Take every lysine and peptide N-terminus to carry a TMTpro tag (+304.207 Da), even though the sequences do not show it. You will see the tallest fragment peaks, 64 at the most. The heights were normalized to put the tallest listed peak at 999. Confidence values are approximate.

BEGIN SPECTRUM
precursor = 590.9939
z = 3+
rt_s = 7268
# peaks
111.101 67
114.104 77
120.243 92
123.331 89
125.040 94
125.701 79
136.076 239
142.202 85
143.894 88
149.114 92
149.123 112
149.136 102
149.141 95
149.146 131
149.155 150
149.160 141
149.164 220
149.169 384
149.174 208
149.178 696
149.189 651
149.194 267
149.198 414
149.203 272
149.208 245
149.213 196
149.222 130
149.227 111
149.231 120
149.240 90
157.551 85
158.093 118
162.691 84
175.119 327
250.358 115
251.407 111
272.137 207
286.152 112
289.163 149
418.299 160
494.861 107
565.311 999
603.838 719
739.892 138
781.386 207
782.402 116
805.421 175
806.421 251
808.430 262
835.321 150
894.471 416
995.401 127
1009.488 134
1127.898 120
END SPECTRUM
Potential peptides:
1. LSRTDLTDYLNR - 99%
Elemental formula: C70[13C]7H128N20[15N]2O25
Source protein: Cytochrome b-c1 complex subunit 1, mitochondrial (Uqcrc1, Q9CZ13)
Annotation:
- 136.08: Y immonium
- 158.09: y_1-NH3+
- 175.12: y_1+
- 272.14: y_2-NH3+
- 289.16: y_2+
- 418.30: b_1+
- 565.31: y_4+
- 603.84: b_8++
- 781.39: y_6+
- 894.47: y_7+

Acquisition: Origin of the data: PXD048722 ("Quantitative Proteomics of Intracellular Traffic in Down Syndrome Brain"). Sample from Mus musculus. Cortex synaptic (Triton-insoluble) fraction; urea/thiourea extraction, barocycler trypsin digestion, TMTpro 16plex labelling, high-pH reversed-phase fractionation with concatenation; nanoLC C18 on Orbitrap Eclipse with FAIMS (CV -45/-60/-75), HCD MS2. Conditions of this sample: strain: Ts65Dn x B6C3F1 offspring; material: cerebral cortex synaptic fraction; extract: Triton-insoluble synaptic fraction. Proteins were subjected to digestion with trypsin.